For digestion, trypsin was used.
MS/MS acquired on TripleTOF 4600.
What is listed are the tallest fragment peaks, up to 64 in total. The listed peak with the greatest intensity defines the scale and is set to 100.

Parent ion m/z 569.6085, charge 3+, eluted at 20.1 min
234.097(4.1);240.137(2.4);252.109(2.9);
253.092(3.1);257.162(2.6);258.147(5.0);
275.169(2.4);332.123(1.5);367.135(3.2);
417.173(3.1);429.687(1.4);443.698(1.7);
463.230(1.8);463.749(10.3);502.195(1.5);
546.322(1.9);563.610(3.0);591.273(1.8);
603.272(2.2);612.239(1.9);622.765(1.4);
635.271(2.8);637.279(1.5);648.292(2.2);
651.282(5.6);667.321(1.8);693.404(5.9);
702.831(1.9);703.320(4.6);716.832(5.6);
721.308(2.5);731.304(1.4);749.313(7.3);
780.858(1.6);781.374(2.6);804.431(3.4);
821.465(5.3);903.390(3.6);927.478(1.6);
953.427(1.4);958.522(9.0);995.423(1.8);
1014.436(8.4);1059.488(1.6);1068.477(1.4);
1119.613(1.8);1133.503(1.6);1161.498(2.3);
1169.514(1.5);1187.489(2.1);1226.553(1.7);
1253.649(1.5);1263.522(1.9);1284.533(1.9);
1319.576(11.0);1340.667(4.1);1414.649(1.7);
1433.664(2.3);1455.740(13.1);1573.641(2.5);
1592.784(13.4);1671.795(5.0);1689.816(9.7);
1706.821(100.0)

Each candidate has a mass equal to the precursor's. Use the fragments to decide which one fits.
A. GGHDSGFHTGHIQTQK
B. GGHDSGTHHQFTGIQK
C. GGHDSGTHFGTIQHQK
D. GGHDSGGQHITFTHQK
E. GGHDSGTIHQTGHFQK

The peptide is GGHDSGTHHQFTGIQK (B).

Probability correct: 0.99
Fragment assignments: 234.097 b3-H2O, 252.109 b3, 257.162 y2-H2O, 258.147 y2-NH3, 275.169 y2, 367.135 b4, 546.322 y5, 563.610 precursor-H2O+++, 612.239 b7, 622.765 b12-H2O++, 651.282 b13-H2O++, 693.404 y6, 716.832 b14++, 721.308 a8, 731.304 b8-H2O, 749.313 b8, 780.858 b15++, 804.431 y7-NH3, 821.465 y7, 958.522 y8, 1014.436 b10, 1133.503 a11, 1161.498 b11, 1253.649 y11, 1319.576 b13, 1340.667 y12, 1414.649 b14-H2O, 1455.740 y13, 1592.784 y14, 1706.821 precursor